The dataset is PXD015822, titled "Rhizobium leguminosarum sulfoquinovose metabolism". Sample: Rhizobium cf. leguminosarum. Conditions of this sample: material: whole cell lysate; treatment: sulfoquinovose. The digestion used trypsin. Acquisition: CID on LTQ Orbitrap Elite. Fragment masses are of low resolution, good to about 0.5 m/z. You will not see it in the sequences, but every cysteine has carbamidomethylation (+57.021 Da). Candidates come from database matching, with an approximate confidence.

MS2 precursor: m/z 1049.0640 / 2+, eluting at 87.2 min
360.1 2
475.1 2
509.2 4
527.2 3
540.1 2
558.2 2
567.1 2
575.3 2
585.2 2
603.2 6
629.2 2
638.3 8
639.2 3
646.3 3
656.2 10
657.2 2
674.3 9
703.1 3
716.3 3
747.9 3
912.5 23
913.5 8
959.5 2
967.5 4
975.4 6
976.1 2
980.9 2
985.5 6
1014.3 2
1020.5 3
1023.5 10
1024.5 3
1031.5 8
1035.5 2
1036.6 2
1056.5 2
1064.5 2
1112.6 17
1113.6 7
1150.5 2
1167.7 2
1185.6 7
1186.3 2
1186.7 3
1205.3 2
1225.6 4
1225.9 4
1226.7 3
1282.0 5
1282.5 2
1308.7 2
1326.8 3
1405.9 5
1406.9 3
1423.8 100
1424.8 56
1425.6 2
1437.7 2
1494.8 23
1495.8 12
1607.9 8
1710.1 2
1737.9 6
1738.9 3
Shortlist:
#1 FPGSTLAPTLAEPVQLDGGVK [high, 99%]
PTMs: none
Molecular formula: C95H153N23O30
Theoretical neutral mass: 2096.1154 Da
Mass error: -0.9 ppm
Intensity explained: 81%
Bond coverage: 12 of 20
Protein: Alpha/beta hydrolase (HLI17_03105, A0A7Y2R0Y9)
Observed mass: 2096.113 Da
Order not fixed by the main ion series: P2-T5, Q15-D17, G18-K21
Peaks accounted for: 360.1 -> y4, 575.3 -> a6, 585.2 -> b6-H2O, 603.2 -> b6, 646.3 -> a7, 656.2 -> b7-H2O, 657.2 -> b7-H2O isotope, 674.3 -> b7, 716.3 -> y7, 747.9 -> y15++, 912.5 -> y9, 913.5 -> y9 isotope, 967.5 -> b10-H2O, 975.4 -> y20++, 985.5 -> b10, 1023.5 -> y10-H2O, 1056.5 -> b11, 1112.6 -> y11, 1113.6 -> y11 isotope, 1167.7 -> b12-H2O, 1185.6 -> b12, 1225.6 -> y12, 1282.5 -> b13, 1308.7 -> y13-H2O, 1326.8 -> y13, 1405.9 -> y14-H2O, 1406.9 -> y14-H2O isotope, 1423.8 -> y14, 1424.8 -> y14 isotope, 1494.8 -> y15, 1495.8 -> y15 isotope, 1607.9 -> y16, 1737.9 -> b17, 1738.9 -> b17 isotope